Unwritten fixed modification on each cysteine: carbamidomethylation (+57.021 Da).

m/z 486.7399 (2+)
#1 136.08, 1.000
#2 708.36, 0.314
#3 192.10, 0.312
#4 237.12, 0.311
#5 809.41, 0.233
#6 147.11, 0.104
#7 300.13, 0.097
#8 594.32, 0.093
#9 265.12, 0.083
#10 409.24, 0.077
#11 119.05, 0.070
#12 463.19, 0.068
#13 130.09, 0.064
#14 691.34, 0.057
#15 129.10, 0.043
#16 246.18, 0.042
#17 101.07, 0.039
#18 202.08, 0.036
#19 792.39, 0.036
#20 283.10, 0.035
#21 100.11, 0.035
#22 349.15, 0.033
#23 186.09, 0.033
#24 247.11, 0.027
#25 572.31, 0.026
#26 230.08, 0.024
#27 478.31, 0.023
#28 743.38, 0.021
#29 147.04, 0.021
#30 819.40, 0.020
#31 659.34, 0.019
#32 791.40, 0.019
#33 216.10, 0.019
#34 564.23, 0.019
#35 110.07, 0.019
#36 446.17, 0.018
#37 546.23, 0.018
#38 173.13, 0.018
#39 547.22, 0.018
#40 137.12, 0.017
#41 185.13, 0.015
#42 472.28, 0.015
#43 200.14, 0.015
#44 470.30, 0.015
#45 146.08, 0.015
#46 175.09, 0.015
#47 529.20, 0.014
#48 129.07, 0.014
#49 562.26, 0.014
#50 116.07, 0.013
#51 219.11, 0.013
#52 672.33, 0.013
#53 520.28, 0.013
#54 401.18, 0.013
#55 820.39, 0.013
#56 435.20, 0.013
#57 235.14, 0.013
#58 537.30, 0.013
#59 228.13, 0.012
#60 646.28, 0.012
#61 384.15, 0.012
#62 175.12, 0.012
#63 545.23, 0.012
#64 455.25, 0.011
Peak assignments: [(101.07, "imm. Q"), (129.10, "y1-H2O"), (130.09, "y1-NH3"), (136.08, "imm. Y"), (147.11, "y1"), (186.09, "internal GQ"), (216.10, "internal TN"), (237.12, "a2"), (246.18, "y2"), (247.11, "b2-H2O"), (265.12, "b2"), (300.13, "internal NGQ"), (349.15, "internal GQY"), (401.18, "internal TNGQ"), (409.24, "y3"), (463.19, "internal NGQY"), (520.28, "y4-NH3"), (537.30, "y4"), (546.23, "b5-H2O"), (564.23, "b5"), (594.32, "y5"), (691.34, "y6-NH3"), (708.36, "y6"), (791.40, "y7-H2O"), (792.39, "y7-NH3"), (809.41, "y7")]
Proposed sequence: YTNGQYVK
P(correct): 0.99
Theoretical neutral mass: 971.4712 Da
Precursor error: -6.2 ppm
Protein: FK506-binding protein 15 (FKBP15, Q5T1M5)
Protein positions: 85-92
Protein's organism: Homo sapiens
Measured neutral mass: 971.465 Da
Order not fixed by the main ion series: none

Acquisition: organism=Homo sapiens. Experimental condition: material: cultured cells; method: SILAC triplex (light, medium, heavy), Q Exactive HCD DDA; mixed cell types: embryonic stem cells, embryonic stem cell-derived MSC, bone marrow-derived MSC; extract: nuclear protein fraction; fraction: 11. The proteins underwent trypsin digestion. Ions fragmented via HCD.